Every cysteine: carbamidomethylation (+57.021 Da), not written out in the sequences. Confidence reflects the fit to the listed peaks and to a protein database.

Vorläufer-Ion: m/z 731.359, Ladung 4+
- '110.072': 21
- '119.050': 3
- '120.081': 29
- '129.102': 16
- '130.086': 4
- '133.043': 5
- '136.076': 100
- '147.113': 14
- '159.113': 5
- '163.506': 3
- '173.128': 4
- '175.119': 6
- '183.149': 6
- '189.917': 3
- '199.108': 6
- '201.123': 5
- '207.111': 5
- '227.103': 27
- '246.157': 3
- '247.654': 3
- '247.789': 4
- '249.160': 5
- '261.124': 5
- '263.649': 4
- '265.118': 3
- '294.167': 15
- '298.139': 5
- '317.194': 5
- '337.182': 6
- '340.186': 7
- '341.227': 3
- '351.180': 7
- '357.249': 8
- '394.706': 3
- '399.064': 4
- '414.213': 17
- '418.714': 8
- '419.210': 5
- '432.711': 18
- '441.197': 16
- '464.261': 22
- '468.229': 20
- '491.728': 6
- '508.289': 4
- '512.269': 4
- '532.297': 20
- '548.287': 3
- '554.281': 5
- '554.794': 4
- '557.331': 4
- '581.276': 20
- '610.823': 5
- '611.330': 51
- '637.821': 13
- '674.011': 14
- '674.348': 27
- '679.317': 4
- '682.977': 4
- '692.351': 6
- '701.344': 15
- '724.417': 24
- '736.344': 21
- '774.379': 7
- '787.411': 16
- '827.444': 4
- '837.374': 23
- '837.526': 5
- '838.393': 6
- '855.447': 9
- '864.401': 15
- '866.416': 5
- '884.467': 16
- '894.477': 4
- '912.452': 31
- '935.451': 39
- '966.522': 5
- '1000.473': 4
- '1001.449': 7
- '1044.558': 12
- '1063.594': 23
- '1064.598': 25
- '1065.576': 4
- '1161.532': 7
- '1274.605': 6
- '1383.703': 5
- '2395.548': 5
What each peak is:
147.113	y1 +K
548.287	y4 +CLQ
679.317	y5 +M
736.344	y6 +G
1000.473	y8 +YT
414.213	b3 +LYH
554.281	b9^2+
610.823	b10^2+ +L
1383.703	b11 +Y
692.351	b11^2+
912.452	b15^2+
129.102	y1-18
130.086	y1-17
491.728	y8-18^2+
249.160	a2
441.197	PIDD internal
110.072	Imm-H
133.043	Imm-C(cam)
136.076	Imm-Y
Potential peptides:
1. LYHITDQVHLYPIDDVYTGMCLQK (0.90)
Mods: only the fixed ones | Formula: C132H200N32O39S2 | Theoretical neutral mass: 2921.4092 Da | Intensity explained: 29% | Bonds covered: 10 of 23

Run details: The specimen is from Macaca mulatta. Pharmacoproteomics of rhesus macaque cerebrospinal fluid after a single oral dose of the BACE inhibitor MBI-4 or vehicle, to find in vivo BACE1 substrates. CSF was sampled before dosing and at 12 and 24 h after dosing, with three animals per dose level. Conditions of this sample: material: cerebrospinal fluid. Protease used: trypsin. The instrument in this experiment was Q Exactive; ions were fragmented by HCD.